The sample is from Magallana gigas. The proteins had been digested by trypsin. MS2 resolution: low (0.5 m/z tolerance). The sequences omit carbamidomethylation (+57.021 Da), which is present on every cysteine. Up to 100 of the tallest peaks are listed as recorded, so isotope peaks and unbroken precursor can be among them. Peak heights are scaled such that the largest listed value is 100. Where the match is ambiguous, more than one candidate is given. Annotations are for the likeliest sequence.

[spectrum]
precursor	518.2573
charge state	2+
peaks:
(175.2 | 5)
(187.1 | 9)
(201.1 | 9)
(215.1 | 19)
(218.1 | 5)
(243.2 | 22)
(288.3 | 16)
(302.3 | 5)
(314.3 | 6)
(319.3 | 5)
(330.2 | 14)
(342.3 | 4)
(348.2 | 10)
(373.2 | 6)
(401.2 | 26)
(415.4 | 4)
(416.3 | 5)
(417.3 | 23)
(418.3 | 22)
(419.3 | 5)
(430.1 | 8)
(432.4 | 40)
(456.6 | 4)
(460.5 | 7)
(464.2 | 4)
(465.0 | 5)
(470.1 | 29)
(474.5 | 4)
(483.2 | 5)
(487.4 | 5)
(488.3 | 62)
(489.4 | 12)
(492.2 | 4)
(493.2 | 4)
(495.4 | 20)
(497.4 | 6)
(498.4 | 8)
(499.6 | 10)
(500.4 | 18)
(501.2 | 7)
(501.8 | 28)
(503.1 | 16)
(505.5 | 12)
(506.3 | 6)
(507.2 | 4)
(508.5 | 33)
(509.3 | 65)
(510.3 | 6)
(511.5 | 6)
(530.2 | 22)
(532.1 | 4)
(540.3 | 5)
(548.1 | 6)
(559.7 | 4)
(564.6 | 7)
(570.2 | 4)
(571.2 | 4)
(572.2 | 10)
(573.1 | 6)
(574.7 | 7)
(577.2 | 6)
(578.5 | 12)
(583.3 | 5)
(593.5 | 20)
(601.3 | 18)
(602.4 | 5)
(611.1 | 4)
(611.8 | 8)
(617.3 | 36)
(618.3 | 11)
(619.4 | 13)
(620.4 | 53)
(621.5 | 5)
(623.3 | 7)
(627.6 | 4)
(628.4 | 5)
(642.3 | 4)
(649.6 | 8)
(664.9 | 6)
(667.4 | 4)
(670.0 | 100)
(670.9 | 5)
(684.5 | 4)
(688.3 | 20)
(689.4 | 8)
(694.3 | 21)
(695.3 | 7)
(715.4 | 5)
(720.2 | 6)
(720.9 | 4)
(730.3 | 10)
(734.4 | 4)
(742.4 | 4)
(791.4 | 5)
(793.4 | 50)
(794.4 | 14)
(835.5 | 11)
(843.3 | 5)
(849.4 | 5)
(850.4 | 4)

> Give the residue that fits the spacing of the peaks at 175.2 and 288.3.
A gap of 113.1 fits leucine or isoleucine (L/I), residue mass 113.1.

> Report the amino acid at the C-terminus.
Residue: arginine (R).

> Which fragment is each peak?
- 175.2: y1
- 288.3: y2
- 417.3: y3
- 488.3: y4
- 617.3: y5
- 688.3: y6
- 835.5: y7
- 201.1: b2
- 348.2: b3
- 619.4: b6
- 330.2: b3-H2O
- 401.2: b4-H2O
- 530.2: b5-H2O
- 601.3: b6-H2O
- 730.3: b7-H2O
- 509.3: prec-H2O++
- 489.4: y4 iso1
- 602.4: b6-H2O iso1
- 618.3: y5 iso1
- 689.4: y6 iso1

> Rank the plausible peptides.
EAFAEAELR - 0.99